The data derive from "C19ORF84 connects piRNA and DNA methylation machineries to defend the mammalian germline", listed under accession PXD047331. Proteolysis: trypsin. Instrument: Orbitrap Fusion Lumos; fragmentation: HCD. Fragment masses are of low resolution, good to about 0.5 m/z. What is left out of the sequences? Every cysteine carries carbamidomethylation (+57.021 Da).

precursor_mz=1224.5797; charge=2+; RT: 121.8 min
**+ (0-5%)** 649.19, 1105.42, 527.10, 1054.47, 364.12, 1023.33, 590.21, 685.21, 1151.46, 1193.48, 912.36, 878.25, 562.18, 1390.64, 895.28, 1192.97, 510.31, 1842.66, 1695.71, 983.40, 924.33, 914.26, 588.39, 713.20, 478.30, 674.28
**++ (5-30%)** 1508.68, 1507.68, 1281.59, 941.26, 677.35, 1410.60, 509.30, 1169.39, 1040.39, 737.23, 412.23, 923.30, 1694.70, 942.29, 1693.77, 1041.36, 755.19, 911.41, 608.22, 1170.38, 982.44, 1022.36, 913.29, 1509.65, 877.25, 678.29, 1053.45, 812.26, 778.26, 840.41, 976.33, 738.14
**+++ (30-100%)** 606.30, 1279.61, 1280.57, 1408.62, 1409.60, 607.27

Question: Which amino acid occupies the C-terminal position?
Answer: K, that is, lysine.

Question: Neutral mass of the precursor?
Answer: Take the m/z, subtract 1.00728, multiply what remains by 2, and you get 2447.145 Da.

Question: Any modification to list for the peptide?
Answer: Yep: oxidation on M6.

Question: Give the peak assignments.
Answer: y_4 = 412.23, y_5 = 509.30, y_6 = 606.30, y_7 = 677.35, y_8 = 840.41, y_9 = 911.41, y_10 = 982.44, y_11 = 1053.45, y_13 = 1279.61, y_14 = 1408.62, y_15 = 1507.68, y_16 = 1693.77, b_5 = 608.22, b_6 = 755.19, b_7 = 941.26, b_8 = 1040.39, b_9 = 1169.39, b_16 = 1842.66, y_14-18 = 1390.64, b_5-18 = 590.21, b_6-18 = 737.23, b_7-18 = 923.30, b_8-18 = 1022.36, a_3 = 364.12, a_7 = 913.29, y_5 isotope = 510.31, y_6 isotope = 607.27, y_7 isotope = 678.29, b_6-18 isotope = 738.14, y_9 isotope = 912.36, b_7 isotope = 942.29, y_10 isotope = 983.40, b_8 isotope = 1041.36, y_11 isotope = 1054.47, b_9 isotope = 1170.38, y_13 isotope = 1280.57, y_14 isotope = 1409.60, y_15 isotope = 1508.68, y_16 isotope = 1694.70

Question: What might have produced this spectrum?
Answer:
1. EVYTDM[+15.9949]WVEPEAAAYAPPPPAK: 0.99

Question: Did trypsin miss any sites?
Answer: No site was missed.

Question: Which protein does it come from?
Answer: DNA (cytosine-5)-methyltransferase 3A (Dnmt3a, O88508), residues 430 to 451.